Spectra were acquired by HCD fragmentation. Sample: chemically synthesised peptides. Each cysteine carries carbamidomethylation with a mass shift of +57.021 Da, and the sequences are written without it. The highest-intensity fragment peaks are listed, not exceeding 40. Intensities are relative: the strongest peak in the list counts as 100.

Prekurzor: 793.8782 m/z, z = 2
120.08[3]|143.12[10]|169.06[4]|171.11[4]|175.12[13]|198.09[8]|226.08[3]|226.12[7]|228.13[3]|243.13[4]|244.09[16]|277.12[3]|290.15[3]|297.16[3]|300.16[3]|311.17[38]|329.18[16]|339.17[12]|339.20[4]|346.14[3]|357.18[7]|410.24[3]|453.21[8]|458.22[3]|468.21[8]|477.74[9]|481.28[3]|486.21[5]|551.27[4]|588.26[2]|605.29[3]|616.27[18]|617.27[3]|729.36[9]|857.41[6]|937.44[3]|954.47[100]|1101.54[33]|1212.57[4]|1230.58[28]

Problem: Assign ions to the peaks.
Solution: 175.12 [y1]; 290.15 [y2]; 453.21 [y3]; 616.27 [y4]; 729.36 [y5]; 857.41 [y6]; 954.47 [y7]; 477.74 [y7²⁺]; 1101.54 [y8]; 551.27 [y8²⁺]; 1230.58 [y9]; 244.09 [b3]; 357.18 [b4]; 486.21 [b5]; 937.44 [y7-NH3]; 1212.57 [y9-H2O]; 169.06 [b2-H2O]; 226.08 [b3-H2O]; 339.17 [b4-H2O]; 468.21 [b5-H2O]; 329.18 [a4]; 458.22 [a5]; 143.12 [int(GI-CO)]; 171.11 [int(GI)]; 226.12 [int(PQ)]; 228.13 [int(GGI)]; 243.13 [int(IE)]; 277.12 [int(EF)]; 300.16 [int(GIE)]; 339.20 [int(PQI)]; 120.08 [Imm-F]

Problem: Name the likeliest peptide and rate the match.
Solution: EGGIEFPQIYYDR (prob. 0.99)

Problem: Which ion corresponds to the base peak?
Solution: m/z 954.47 corresponds to y7, i.e. the last 7 residues (PQIYYDR), charge 1+.

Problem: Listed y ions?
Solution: y1, y2, y3, y4, y5, y6, y7, y8 and y9.